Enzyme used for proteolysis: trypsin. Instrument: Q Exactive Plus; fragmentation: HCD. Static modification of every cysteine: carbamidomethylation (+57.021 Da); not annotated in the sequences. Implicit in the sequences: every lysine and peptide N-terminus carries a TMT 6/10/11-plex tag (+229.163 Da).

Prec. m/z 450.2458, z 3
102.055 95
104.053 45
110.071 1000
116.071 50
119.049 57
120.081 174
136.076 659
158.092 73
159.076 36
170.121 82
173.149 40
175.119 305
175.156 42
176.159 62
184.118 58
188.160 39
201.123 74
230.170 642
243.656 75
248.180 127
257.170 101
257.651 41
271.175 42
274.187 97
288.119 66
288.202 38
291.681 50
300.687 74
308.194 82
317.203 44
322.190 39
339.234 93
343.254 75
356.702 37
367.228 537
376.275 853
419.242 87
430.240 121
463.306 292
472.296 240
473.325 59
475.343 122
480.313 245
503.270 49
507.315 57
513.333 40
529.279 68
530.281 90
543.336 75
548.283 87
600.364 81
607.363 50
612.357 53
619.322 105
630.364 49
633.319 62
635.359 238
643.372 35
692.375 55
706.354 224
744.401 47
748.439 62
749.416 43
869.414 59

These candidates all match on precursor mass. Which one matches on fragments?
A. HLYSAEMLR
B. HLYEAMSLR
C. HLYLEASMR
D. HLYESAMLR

Answer: A

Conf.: very high, 99%
Peak assignments:
110.07	H immonium
136.08	Y immonium
230.17	cleaved tag
367.23	b1+
175.12	y1+
480.31	b2+
706.35	y6+
619.32	y5+
102.06	E immonium
339.23	a1+
530.28	y4-H2O+
419.24	y3+
548.28	y4+
158.09	y1-NH3+
288.12	internal SAE
869.41	y7+
184.12	b1++
104.05	M immonium
271.18	y2-NH3+
322.19	b3++
288.20	y2+
356.70	b4-H2O++
159.08	internal SA
643.37	b3+